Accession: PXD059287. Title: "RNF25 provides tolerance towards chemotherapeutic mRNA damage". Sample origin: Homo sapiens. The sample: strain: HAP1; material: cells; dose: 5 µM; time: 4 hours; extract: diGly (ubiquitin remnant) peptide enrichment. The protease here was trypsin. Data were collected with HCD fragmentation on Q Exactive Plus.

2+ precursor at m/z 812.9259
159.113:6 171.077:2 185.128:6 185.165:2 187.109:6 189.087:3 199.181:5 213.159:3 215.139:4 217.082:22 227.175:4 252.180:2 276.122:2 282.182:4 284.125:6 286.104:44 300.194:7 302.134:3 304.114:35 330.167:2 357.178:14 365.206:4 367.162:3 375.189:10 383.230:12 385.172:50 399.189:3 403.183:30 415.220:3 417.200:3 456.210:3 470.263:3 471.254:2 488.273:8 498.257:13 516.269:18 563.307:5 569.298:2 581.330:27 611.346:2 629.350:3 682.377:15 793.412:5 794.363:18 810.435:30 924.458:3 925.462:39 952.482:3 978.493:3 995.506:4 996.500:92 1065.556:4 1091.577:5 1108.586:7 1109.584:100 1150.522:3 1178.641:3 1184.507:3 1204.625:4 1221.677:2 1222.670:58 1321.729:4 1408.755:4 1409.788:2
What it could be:
1. TDSVIIADQTPTPTR[Label:13C(6)15N(4)] (confident, 99%)
Chemical formula: C62[13C]6H115N15[15N]4O26
Backbone bonds with an ion: 11 of 14
Protein match: Cyclic AMP-dependent transcription factor ATF-7 (ATF7, P17544)
Position in protein: 42-56
Neutral mass: 1623.837 Da
Residues whose order the peaks leave open: T1-D2, P11-T12, P13-T14
Matched peaks: 1109.584 y10, 996.500 y9, 1222.670 y11, 385.172 b4-H2O, 286.104 b3-H2O, 925.462 y8, 304.114 b3, 810.435 y7, 403.183 b4, 581.330 y5, 217.082 b2, 516.269 b5, 682.377 y6, 498.257 b5-H2O, 383.230 y3, 375.189 a4, 488.273 a5, 300.194 SVI internal, 159.113 SV-CO internal, 187.109 SV internal, 185.128 y1, 284.125 DSV-H2O internal, 1091.577 y10-H2O, 199.181 II-CO internal, 793.412 y7-NH3, 282.182 SVI-H2O internal, 227.175 II internal, 1321.729 y12, 189.087 a2, 978.493 y9-H2O, 213.159 VI internal, 302.134 DSV internal, 629.350 b6, 415.220 DSVI internal, 611.346 b6-H2O, 276.122 a3, 185.165 VI-CO internal